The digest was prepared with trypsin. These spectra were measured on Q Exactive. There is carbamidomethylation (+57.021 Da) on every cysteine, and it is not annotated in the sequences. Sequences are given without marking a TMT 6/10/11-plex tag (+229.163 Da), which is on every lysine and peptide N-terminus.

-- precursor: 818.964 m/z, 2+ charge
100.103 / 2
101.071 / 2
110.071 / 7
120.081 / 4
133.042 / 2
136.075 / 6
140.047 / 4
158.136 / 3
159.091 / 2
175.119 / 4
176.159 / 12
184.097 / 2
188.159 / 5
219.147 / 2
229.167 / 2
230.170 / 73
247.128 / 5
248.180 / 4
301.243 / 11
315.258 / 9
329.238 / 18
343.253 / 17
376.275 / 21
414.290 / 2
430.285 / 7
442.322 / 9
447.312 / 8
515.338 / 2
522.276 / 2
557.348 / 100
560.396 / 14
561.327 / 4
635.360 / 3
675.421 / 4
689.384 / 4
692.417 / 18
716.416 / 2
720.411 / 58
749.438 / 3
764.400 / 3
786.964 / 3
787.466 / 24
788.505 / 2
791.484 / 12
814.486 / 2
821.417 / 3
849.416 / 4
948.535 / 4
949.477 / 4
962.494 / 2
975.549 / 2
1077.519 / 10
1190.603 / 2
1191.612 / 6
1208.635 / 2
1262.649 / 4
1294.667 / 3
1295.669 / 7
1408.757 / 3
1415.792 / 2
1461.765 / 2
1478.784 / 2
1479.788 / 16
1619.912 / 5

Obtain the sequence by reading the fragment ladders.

The precursor sits at m/z 818.964 with charge 2+, so the neutral mass is 1635.913 Da.

Starting from water plus a proton (19.018), the y series reads from the C-terminus:
y1 376.275: +357.257 = K(+229.16)
y2 447.312: +71.037 = A
y3 560.396: +113.084 = L/I
y4 675.421: +115.025 = D
y5 788.505: +113.084 = L/I
y6 948.535: +160.030 = C(+57.02)
y 1294.667: +346.132 = a gap (residues unknown)
Delta (MH+ - last y): 342.25 = L/I with the terminal +229.16

The b series is read from the N-terminus and starts from a proton (1.007):
b1 343.253: +342.246 = L/I with the terminal +229.16
b2 430.285: +87.032 = S
b3 561.327: +131.042 = M
b4 689.384: +128.057 = Q
b5 849.416: +160.032 = C(+57.02)
b6 962.494: +113.078 = L/I
b7 1077.519: +115.025 = D
b8 1190.603: +113.084 = L/I
From the end of the b ladder to the whole peptide (MH+, less water): 428.31 = a mass that would fit A + K(+229.16)

The spectrum matches LSMQCLDLAK, whose calculated mass is 1635.909 Da. The masses do not tell L from I, so that choice is not read from the ladders.

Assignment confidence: 99%
What each peak is:
- 376.275: y1
- 447.312: y2
- 560.396: y3
- 675.421: y4
- 788.505: y5
- 948.535: y6
- 1294.667: y9
- 343.253: b1
- 430.285: b2
- 561.327: b3
- 689.384: b4
- 849.416: b5
- 962.494: b6
- 1077.519: b7
- 1190.603: b8
- 315.258: a1
- 821.417: a5
- 101.071: Q immonium
- 133.042: C(cam) immonium
- 230.170: tag ion